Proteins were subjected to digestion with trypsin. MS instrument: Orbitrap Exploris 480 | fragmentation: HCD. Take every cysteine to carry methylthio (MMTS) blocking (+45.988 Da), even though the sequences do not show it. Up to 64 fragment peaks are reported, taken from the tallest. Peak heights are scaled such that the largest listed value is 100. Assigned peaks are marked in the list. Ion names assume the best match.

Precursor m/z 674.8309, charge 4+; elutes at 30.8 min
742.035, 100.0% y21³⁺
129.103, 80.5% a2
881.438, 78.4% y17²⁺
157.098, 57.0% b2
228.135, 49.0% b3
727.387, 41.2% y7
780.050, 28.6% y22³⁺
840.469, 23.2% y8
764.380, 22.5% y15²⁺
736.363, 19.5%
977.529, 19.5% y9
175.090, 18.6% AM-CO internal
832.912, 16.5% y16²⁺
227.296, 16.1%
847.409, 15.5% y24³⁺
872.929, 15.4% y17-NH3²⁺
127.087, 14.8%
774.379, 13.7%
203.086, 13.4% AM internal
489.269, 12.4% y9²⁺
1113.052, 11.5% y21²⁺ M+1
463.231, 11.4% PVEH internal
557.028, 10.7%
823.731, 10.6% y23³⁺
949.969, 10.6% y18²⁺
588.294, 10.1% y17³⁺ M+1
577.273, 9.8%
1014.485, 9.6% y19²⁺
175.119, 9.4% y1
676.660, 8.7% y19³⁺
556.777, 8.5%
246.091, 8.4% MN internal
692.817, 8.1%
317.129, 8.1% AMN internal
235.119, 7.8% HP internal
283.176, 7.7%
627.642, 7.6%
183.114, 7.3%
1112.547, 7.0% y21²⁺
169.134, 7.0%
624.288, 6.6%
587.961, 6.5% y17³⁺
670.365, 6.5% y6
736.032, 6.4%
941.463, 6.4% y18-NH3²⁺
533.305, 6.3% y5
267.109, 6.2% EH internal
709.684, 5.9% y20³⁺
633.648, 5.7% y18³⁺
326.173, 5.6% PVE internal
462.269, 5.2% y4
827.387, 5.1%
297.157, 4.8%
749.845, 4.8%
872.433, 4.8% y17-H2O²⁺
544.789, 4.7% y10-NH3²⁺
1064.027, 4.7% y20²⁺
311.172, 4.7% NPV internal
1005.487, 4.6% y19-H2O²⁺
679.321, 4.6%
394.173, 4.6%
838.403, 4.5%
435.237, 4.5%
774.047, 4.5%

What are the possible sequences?
GVAMNPVEHPHGGGNHQHIGHASTVR
Confidence: 99%

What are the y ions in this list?
y1, y4, y5, y6, y7, y8, y9, y15, y16, y17, y18, y19, y20, y21, y22, y23 and y24.

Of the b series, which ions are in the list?
b2 and b3.

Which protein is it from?
Large ribosomal subunit protein uL2z (RPL8A, P46286), residues 201 to 226 (not unique: other genes encoding it, 3).